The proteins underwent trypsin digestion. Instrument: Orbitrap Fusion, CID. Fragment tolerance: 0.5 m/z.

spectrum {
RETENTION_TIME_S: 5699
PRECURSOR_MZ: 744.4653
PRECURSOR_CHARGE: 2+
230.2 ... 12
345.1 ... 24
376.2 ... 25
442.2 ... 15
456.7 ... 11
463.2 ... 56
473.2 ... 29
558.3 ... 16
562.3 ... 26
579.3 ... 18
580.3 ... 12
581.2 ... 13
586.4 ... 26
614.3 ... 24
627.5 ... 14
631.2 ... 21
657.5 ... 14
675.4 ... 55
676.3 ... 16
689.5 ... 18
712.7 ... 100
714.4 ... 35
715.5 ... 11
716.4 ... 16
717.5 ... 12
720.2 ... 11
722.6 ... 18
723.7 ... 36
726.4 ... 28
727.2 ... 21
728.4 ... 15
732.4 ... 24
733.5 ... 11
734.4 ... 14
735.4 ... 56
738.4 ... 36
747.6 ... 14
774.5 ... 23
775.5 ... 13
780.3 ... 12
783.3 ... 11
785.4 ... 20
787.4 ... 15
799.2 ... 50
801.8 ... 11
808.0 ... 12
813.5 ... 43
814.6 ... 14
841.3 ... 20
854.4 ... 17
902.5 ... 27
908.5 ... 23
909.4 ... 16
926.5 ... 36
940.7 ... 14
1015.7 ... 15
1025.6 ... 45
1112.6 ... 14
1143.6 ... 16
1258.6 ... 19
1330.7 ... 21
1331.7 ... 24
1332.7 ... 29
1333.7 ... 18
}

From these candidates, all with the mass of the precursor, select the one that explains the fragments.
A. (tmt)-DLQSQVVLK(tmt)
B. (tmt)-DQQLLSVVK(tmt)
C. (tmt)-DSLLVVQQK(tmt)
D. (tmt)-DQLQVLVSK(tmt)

D, peptide (tmt)-DQLQVLVSK(tmt). A count of matched b and y ions gives 7 for A, 8 for B, 4 for C and 16 for D.

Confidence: 99%
Fragment ions: 376.2 -> y_1; 463.2 -> y_2; 562.3 -> y_3; 675.4 -> y_4; 774.5 -> y_5; 902.5 -> y_6; 1015.7 -> y_7; 1143.6 -> y_8; 345.1 -> b_1; 473.2 -> b_2; 586.4 -> b_3; 714.4 -> b_4; 813.5 -> b_5; 926.5 -> b_6; 1025.6 -> b_7; 1112.6 -> b_8; 657.5 -> y_4-H2O; 908.5 -> b_6-H2O; 558.3 -> a_3; 785.4 -> a_5; 735.4 -> parent-H2O(2+); 676.3 -> y_4 13C; 715.5 -> b_4 13C; 775.5 -> y_5 13C; 814.6 -> b_5 13C; 909.4 -> b_6-H2O 13C